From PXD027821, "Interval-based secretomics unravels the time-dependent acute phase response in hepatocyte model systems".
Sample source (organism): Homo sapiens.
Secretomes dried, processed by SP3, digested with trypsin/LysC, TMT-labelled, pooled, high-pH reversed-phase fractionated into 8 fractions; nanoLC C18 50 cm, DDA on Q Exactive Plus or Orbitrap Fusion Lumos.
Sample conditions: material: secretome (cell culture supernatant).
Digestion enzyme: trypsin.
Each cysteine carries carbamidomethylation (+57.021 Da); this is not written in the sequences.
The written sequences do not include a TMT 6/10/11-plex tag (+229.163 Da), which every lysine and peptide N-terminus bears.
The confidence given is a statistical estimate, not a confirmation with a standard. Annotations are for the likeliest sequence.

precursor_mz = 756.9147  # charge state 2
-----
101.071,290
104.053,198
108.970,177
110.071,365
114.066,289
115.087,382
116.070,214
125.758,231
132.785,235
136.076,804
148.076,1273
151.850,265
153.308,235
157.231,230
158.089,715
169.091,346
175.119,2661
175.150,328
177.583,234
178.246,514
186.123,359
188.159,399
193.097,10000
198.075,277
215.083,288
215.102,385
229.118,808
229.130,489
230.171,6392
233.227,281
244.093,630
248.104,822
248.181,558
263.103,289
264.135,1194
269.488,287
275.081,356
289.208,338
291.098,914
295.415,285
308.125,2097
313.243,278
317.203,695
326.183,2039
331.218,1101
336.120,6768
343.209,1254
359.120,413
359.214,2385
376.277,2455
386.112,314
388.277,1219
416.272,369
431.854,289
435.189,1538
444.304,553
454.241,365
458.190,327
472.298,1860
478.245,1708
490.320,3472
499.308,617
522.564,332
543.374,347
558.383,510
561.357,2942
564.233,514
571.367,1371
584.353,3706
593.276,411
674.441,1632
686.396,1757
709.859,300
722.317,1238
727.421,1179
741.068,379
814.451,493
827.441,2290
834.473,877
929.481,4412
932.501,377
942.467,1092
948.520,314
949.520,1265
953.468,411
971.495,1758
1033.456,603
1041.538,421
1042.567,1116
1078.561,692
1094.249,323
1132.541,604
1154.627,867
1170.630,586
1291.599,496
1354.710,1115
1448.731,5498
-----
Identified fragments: 175.119: y1 +R; 343.209: y3 +PA; 584.353: y5 +IQ; 827.441: y7 +QD; 942.467: y8 +D; 1041.538: y9 +V; 1154.627: y10 +L; 359.214: b1 +E; 472.298: b2 +L; 571.367: b3 +V; 686.396: b4 +D; 814.451: b5 +Q; 929.481: b6 +D; 1042.567: b7 +I; 1170.630: b8 +Q; 229.130: y2-NH3; 326.183: y3-NH3; 454.241: y4-NH3; 331.218: a1; 444.304: a2; 543.374: a3; 359.120: internal-DQD; 458.190: internal-VDQD; 101.071: Q immonium; 230.171: intact tag
Best hit: ELVDQDIQPAR
Confidence: high, 99%
Modifications: only the fixed ones
Chemical formula: C62[13C]4H110N17[15N]O22
Error: +0.1 ppm
Bonds covered: 9 of 10
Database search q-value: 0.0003
Protein match: Neuroligin-1 (NLGN1, Q8N2Q7)
Location: 381-391
Species: Homo sapiens
Stretches of unproven order: P9-A10